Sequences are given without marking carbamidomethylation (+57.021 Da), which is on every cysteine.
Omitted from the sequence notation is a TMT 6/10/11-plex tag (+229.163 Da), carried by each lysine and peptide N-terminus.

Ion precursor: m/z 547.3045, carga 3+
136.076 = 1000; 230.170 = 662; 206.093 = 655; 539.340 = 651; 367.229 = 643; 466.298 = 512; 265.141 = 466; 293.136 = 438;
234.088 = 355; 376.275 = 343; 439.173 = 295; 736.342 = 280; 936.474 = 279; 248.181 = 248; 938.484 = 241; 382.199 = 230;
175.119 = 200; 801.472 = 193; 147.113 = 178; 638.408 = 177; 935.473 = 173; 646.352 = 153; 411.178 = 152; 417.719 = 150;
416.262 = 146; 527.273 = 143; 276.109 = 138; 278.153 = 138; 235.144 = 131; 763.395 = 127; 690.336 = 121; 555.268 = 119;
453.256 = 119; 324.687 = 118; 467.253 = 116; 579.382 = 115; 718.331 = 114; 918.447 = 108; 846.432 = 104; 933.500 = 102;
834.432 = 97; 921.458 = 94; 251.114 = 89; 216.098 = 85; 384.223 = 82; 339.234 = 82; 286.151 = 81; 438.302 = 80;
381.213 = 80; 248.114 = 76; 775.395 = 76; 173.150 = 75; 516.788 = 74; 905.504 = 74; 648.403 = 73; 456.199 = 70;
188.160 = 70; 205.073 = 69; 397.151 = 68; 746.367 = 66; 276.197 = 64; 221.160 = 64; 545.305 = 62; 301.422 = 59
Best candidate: HVISQAETELQR
Estimated confidence: almost certain, 99%
Could also be: n/a
Modified residues: only the fixed ones
Elemental formula: C67[13C]4H119N20[15N]O23
Theoretical neutral mass: 1638.8892 Da
Mass error: +1.5 ppm
Bonds covered: 9 of 11
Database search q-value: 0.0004
Annotated peaks: 230.170 -> whole tag | 367.229 -> b1 | 466.298 -> b2 | 175.119 -> y1 | 646.352 -> y5 | 416.262 -> y3 | 579.382 -> b3 | 846.432 -> y7 | 339.234 -> a1 | 286.151 -> y2-17 | 438.302 -> a2 | 775.395 -> y6 | 648.403 -> b4-18 | 545.305 -> y4

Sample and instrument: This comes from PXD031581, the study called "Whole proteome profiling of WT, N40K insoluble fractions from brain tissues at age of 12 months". Source species: Mus musculus. Experimental condition: run type: fraction series; material: hippocampus; time: 12 months of age; extract: RIPA-insoluble fraction (8 M urea, 2% SDS); tmt mix: wild type and N40K transgenic; fraction: 34. Proteins were proteolysed with trypsin. Fragment spectra were generated by HCD and measured on Q Exactive HF.